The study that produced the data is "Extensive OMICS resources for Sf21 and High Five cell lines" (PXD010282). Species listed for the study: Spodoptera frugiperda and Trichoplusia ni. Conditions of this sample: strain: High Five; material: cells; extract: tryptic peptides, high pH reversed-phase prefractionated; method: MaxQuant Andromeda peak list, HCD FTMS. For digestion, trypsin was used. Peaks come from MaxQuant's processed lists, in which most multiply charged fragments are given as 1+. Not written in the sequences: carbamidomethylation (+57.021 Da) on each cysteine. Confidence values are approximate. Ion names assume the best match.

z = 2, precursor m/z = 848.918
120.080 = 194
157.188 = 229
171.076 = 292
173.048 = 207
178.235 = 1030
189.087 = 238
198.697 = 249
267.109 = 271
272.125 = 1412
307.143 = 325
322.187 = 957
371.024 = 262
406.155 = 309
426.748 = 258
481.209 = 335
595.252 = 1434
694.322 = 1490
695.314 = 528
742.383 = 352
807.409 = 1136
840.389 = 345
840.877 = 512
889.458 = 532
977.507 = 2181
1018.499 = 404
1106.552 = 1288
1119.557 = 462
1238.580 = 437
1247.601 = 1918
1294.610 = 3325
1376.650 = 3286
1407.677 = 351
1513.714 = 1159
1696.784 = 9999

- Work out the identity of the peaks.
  [(171.08, "b2-18"), (189.09, "b2"), (272.13, "b3-18"), (307.14, "y2"), (481.21, "y4"), (595.25, "y5"), (694.32, "y6"), (807.41, "y7"), (840.39, "parent-17(2+)"), (977.51, "y9"), (1106.55, "y10"), (1294.61, "y12"), (1407.68, "y13")]

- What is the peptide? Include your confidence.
  TSTLGMEGLIVNSSCK [very high, 99%]

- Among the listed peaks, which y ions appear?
  y2, y4, y5, y6, y7, y9, y10, y12 and y13.

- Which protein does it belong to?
  Protein nessun dorma (LOC113493434, A0A7E5VFZ7, Trichoplusia ni), residues 480 to 495.